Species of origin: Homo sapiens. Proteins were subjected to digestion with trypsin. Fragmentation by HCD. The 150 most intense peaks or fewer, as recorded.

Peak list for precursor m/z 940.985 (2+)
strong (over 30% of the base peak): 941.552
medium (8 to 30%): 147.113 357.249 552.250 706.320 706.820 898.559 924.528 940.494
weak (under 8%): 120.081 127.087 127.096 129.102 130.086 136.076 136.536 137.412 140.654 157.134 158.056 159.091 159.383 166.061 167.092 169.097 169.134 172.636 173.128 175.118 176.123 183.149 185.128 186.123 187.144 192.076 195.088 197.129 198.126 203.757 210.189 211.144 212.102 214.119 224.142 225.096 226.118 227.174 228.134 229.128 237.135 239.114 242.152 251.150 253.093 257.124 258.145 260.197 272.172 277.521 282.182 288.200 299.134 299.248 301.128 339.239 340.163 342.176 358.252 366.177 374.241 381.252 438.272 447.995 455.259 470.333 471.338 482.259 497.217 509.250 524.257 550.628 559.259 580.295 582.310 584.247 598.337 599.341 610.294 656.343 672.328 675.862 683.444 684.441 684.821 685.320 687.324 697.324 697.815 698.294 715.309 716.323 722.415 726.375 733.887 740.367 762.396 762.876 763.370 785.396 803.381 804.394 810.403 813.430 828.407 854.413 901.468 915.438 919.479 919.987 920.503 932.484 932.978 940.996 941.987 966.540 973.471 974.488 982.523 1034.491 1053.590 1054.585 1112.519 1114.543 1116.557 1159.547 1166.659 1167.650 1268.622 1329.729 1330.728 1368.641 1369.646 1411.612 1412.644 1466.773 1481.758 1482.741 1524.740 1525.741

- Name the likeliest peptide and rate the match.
  [Carbamyl]-NVTGHYISPFHDIPLK
Certainty: 99%

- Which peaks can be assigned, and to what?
  m/z 357.249: y3
m/z 552.250: b5
m/z 147.113: y1
m/z 706.320: b12++
m/z 706.820: b12++ isotope
m/z 129.102: y1-H2O
m/z 1411.612: b12
m/z 715.309: b6
m/z 697.324: b12-H2O++
m/z 1053.590: y9
m/z 470.333: y4
m/z 211.144: int IP
m/z 1329.729: y11
m/z 1166.659: y10
m/z 158.056: b1
m/z 120.081: immonium F
m/z 1524.740: b13
m/z 524.257: a5
m/z 966.540: y8
m/z 828.407: b7
m/z 358.252: y3 isotope
m/z 183.149: int IP-CO
m/z 1054.585: y9 isotope
m/z 932.484: parent-NH3++
m/z 497.217: int PFHD
m/z 260.197: y2
m/z 136.076: immonium Y
m/z 130.086: y1-NH3
m/z 915.438: b8
m/z 1330.728: y11 isotope
m/z 257.124: b2
m/z 762.876: b13++
m/z 810.403: b7-H2O
m/z 698.294: b6-NH3
m/z 1466.773: y12
m/z 253.093: int HD
m/z 762.396: y13++
m/z 932.978: parent-NH3++ isotope
m/z 697.815: b12-NH3++
m/z 1525.741: b13 isotope
m/z 722.415: y6
m/z 1159.547: b10
m/z 610.294: int PFHDI
m/z 167.092: int GH-CO
m/z 339.239: y3-H2O
m/z 366.177: int HDI
m/z 687.324: a6
m/z 733.887: y12++
m/z 340.163: b3-H2O
m/z 229.128: a2
m/z 225.096: int HD-CO
m/z 195.088: int GH
m/z 471.338: y4 isotope
m/z 258.145: int VTG
m/z 301.128: int HY
m/z 239.114: b2-H2O

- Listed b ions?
  b1, b2, b5, b6, b7, b8, b10, b12 and b13.

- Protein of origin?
  Inorganic pyrophosphatase 2, mitochondrial (PPA2, Q9H2U2), residues 54 to 69.